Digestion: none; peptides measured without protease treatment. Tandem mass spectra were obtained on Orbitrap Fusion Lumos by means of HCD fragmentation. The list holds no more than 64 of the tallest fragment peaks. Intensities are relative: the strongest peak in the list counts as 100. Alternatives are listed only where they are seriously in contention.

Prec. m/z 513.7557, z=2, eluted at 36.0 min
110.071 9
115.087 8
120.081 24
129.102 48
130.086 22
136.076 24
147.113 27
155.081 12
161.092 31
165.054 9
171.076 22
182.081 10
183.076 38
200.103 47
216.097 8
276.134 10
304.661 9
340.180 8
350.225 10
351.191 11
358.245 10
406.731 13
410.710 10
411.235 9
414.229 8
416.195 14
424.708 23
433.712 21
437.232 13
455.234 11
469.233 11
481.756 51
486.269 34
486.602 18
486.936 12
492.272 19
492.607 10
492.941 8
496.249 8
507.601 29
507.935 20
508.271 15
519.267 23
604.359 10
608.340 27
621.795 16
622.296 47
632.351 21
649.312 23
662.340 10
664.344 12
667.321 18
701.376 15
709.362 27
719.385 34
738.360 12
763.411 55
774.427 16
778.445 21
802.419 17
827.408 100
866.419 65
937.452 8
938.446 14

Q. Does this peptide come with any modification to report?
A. Yes, oxidation on M7.

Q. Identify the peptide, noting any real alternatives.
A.
  AQYRISM[+15.9949]AA - confident

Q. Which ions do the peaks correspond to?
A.
m/z 136.076: Y immonium
m/z 161.092: y2
m/z 183.076: b2-NH3
m/z 200.103: b2
m/z 351.191: b6-H2O²⁺
m/z 424.708: b7-H2O²⁺
m/z 433.712: b7²⁺
m/z 469.233: b8²⁺
m/z 481.756: parent-CH4SO²⁺
m/z 519.267: b4
m/z 604.359: a5
m/z 632.351: b5
m/z 664.344: y6
m/z 701.376: b6-H2O
m/z 719.385: b6
m/z 763.411: y7-CH4SO
m/z 802.419: b7-CH4SO
m/z 827.408: y7
m/z 866.419: b7
m/z 937.452: b8
m/z 938.446: y8-NH3

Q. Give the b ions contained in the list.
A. b2, b4, b5, b6, b7 and b8.

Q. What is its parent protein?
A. ATP-dependent 6-phosphofructokinase, liver type (PFKL, P17858), residues 752 to 760.

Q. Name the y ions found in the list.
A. y2, y6 and y7.

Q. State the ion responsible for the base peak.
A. The ion at m/z 827.408 is y7, corresponding to the last 7 residues (YRISMAA), charge 1+.